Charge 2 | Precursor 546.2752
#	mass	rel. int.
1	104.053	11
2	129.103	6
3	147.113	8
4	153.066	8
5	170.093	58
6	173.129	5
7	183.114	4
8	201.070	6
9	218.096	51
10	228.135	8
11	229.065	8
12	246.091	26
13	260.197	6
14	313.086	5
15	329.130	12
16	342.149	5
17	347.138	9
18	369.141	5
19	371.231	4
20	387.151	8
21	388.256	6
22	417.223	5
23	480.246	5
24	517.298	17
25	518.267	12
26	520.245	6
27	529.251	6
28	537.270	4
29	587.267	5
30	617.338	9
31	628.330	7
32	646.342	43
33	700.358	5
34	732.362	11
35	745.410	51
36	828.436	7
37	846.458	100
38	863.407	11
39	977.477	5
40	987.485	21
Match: NMTVEEQLK
Est. probability: 0.99
Modifications: none | Formula: C45H78N12O17S | Calculated monoisotopic mass: 1090.5329 Da | Share of listed intensity explained: 66% | Protein match: Inosine-5'-monophosphate dehydrogenase (guaB, Q6M0Y5) | Taxon: Methanococcus maripaludis | Order taken from the database: N1-M2
Peak annotations:
147.113	y1
260.197	y2
388.256	y3
517.298	y4
646.342	y5
745.410	y6
846.458	y7
246.091	b2
347.138	b3
129.103	y1-H2O
371.231	y3-NH3
628.330	y5-H2O
480.246	y8-H2O²⁺
229.065	b2-NH3
329.130	b3-H2O
218.096	a2
537.270	parent-H2O²⁺
369.141	internal EEQ-H2O
387.151	internal EEQ
104.053	immonium M
Another precursor seems to contribute: LNMDVTGNAR [z=2] - b2 228.135, y4 417.223, y5 518.267, y6 617.338, y7 732.362, y8 863.407

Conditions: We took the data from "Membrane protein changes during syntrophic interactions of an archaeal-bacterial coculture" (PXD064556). Organisms in this study: Nitratidesulfovibrio vulgaris str. Hildenborough and Methanococcus maripaludis S2. Conditions of this sample: treatment: monoculture; material: whole cells; medium: CCMA medium, anaerobic, 37 °C; time: stationary phase. Proteolysis: trypsin. Precursors were fragmented using HCD; instrument: Orbitrap Exploris 480.